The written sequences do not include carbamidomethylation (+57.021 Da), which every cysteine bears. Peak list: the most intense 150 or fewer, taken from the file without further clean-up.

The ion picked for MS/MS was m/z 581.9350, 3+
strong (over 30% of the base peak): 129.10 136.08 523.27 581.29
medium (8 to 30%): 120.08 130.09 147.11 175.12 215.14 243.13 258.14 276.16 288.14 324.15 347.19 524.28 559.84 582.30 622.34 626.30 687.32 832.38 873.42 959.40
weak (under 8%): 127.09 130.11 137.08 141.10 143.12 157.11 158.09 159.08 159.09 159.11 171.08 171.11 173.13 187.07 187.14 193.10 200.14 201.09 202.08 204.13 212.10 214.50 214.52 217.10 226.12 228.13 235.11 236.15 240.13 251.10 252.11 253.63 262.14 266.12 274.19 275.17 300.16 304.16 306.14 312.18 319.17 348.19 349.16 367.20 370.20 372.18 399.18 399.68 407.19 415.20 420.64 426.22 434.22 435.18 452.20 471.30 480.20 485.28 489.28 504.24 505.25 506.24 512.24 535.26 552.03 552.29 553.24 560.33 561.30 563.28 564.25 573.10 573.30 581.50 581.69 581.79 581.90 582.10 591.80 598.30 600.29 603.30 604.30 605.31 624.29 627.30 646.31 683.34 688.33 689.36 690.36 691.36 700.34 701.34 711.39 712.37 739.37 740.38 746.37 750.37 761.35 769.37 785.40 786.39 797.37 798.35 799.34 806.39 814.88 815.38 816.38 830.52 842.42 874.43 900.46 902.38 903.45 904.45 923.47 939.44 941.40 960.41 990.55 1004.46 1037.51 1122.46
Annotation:
175.12 y1
312.18 y2
426.22 y3
523.27 y4
262.14 y4^2
622.34 y5
785.40 y6
842.42 y7
324.15 b2
452.20 b3
553.24 b4
624.29 b5
902.38 b7
959.40 b8
480.20 b8^2
1122.46 b9
157.11 y1-H2O
158.09 y1-NH3
506.24 y4-NH3
253.63 y4-NH3^2
435.18 b3-NH3
941.40 b8-H2O
136.08 imm(Y)
159.09 imm(W)
137.08 imm(Y) 13C
524.28 y4 13C
960.41 b8 13C
First choice: WHQTADYGYVPNHR (0.90)
Elemental formula: C79H106N24O22
Explained intensity: 26%
Measured neutral mass: 1742.783 Da
Order not shown by the fragments: W1-H2, D6-Y7
Another precursor seems to contribute: NKEELSNVADNEEVR, charge 3, m/z 582.62; its peaks: y2 274.19, y5 646.31, b6 701.34, y6 761.35, y7 832.38

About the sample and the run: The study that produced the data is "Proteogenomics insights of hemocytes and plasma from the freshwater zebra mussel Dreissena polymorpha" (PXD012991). The sample was sourced from Dreissena polymorpha. Peptides were produced with trypsin as the protease. Tandem mass spectra were obtained on Q Exactive.